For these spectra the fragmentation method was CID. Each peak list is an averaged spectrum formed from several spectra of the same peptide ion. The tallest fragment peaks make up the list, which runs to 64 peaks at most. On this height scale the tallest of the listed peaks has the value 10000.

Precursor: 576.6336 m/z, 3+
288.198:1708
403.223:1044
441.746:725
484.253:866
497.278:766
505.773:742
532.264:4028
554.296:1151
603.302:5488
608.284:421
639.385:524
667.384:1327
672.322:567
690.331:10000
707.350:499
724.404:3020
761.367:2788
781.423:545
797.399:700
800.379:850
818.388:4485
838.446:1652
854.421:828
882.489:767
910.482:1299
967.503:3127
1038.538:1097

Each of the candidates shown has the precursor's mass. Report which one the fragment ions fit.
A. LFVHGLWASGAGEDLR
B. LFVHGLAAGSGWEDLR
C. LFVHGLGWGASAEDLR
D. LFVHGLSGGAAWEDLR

Answer: C

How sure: 99%
Fragment matches: 288.198 = y2 | 403.223 = y3 | 484.253 = b9++ | 497.278 = b4 | 532.264 = y4 | 554.296 = b5 | 603.302 = y5 | 639.385 = a6 | 667.384 = b6 | 672.322 = y6-H2O | 690.331 = y6 | 724.404 = b7 | 761.367 = y7 | 800.379 = y8-H2O | 818.388 = y8 | 882.489 = a8 | 910.482 = b8 | 967.503 = b9 | 1038.538 = b10